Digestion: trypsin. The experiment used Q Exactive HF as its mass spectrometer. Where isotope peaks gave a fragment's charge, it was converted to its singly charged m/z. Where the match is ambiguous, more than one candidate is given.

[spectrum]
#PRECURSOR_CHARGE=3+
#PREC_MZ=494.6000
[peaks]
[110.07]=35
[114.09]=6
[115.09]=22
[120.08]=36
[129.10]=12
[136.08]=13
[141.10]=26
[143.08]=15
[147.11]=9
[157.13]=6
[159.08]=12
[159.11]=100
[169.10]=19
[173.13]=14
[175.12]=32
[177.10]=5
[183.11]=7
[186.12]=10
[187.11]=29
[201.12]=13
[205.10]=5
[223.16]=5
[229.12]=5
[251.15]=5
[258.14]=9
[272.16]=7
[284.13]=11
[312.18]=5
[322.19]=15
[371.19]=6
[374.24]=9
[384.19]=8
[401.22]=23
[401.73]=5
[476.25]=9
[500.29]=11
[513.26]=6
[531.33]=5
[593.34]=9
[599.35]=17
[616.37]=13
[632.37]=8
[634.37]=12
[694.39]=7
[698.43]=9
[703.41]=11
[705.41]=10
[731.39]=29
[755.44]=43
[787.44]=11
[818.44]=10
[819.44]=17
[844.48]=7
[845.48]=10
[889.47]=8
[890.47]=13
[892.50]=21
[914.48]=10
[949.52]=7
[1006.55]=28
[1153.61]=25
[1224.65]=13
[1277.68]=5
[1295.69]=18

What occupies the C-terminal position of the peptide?
Residue: arginine (R).

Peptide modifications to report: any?
No, nothing to report.

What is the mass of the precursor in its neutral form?
1480.778 Da, which is the difference m/z − 1.00728 multiplied by 3.

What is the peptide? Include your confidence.
SVAAFGGHGVVVPER
ID confidence: very high, 99%

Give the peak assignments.
175.12: y1, 401.22: y3, 500.29: y4, 599.35: y5, 698.43: y6, 755.44: y7, 892.50: y8, 949.52: y9, 1006.55: y10, 1153.61: y11, 1224.65: y12, 1295.69: y13, 187.11: b2, 258.14: b3, 476.25: b5, 384.19: y3-NH3, 1277.68: y13-H2O, 169.10: b2-H2O, 159.11: a2, 115.09: int(AA-CO), 143.08: int(AA), 177.10: int(FG-CO), 205.10: int(FG), 110.07: immonium H, 120.08: immonium F

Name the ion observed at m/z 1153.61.
That peak, m/z 1153.61, is y11: the last 11 residues (FGGHGVVVPER), charge 1+.